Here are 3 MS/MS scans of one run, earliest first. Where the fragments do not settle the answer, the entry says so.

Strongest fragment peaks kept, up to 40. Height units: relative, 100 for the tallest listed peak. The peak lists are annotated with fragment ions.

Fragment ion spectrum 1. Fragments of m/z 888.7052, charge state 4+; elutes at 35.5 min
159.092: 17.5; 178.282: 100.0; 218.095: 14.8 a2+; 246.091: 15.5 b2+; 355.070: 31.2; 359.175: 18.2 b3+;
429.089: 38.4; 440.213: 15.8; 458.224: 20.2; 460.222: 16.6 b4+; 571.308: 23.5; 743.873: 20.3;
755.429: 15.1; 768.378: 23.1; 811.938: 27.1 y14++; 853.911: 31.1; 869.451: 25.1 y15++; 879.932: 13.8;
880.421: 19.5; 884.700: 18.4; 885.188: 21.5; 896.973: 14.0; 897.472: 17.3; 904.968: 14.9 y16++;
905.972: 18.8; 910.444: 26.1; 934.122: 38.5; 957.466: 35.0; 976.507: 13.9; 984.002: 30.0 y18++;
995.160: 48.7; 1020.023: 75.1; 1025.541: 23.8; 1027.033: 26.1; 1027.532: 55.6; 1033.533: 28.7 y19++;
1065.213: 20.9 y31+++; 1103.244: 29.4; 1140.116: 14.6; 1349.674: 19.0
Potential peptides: {"NMITGAAQMDGAILVVSAADGPM(+15.99)PQTREHILLSK": 0.60}

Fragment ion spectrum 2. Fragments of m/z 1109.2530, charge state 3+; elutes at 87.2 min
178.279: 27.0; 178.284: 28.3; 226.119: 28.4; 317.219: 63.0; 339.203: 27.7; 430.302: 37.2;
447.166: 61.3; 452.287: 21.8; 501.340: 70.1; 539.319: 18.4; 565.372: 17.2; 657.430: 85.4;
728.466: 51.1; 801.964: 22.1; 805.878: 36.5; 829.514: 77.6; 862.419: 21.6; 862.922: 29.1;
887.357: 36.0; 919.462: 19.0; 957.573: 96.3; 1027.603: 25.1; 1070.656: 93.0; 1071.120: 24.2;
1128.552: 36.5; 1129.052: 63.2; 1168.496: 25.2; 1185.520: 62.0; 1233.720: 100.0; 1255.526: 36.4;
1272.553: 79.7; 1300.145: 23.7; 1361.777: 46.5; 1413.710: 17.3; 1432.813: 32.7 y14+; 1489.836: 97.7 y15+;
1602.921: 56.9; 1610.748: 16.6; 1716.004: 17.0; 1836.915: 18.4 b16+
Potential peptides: {"TIIDDLSFTIREGEVFGFLGPNGAGKTTTIR": 0.35}

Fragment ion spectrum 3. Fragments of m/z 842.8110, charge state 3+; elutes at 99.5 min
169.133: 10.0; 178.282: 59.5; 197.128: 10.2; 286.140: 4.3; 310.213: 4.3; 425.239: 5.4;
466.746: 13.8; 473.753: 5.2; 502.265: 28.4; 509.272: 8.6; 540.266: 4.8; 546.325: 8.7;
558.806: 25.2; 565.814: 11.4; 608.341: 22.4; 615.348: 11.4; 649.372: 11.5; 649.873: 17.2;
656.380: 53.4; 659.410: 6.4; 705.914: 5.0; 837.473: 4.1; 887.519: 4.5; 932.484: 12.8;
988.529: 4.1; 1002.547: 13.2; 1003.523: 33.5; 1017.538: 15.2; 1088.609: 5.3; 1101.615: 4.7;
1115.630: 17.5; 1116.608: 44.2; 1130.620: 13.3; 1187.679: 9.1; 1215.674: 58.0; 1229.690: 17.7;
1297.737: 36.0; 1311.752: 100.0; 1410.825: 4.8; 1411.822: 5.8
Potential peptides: unidentified

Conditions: Species of origin: Bacillus subtilis subsp. subtilis str. 168. Sample conditions: strain: 168; material: cells, soluble proteome; treatment: in-cell crosslinking with DSSO; extract: crosslinked peptides enriched by cation exchange and size exclusion chromatography. Peptides were generated by digestion with trypsin. Data were collected on Orbitrap Fusion Lumos.